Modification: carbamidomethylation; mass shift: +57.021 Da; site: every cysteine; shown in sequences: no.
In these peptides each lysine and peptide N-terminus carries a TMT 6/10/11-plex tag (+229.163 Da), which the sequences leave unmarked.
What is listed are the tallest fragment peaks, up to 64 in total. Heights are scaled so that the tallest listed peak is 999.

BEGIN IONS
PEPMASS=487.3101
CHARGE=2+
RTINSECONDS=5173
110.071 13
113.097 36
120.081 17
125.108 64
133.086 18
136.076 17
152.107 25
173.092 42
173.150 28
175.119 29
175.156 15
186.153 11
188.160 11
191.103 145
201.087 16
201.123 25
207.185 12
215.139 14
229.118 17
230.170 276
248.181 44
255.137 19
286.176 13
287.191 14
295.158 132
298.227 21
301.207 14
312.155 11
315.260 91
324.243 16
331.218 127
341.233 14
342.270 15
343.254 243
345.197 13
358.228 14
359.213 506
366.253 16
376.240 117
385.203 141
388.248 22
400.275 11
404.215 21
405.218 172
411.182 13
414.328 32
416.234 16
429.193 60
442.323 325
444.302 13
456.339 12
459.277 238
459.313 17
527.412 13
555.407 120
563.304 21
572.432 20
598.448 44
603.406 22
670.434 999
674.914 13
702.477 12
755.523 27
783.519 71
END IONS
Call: IVIDLTA, high, 95%
Elemental formula: C42[13C]4H81N8[15N]O13; Calculated monoisotopic mass: 972.6058 Da; Share of listed intensity explained: 52%; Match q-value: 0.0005; Measured neutral mass: 972.606 Da
Fragment matches:
b4: 670.434
b2: 442.323
whole tag: 230.170
b1: 343.254
y2: 191.103
b3: 555.407
a1: 315.260
b5: 783.519
y2-H2O: 173.092
a2: 414.328
a5: 755.523
int(ID-CO): 201.123
int(ID): 229.118
int(LT): 215.139
a3: 527.412
y3-H2O: 286.176

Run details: Taxonomy: Synechococcus elongatus PCC 7942 = FACHB-805. Recorded for this sample: strain: PCC 7942; method: TMT labelling, nanoLC-MS/MS Q Exactive HF-X, HCD DDA; mixed conditions: uninduced, 2 h induced, 4 h induced degron system (3 replicates each). The protease here was trypsin.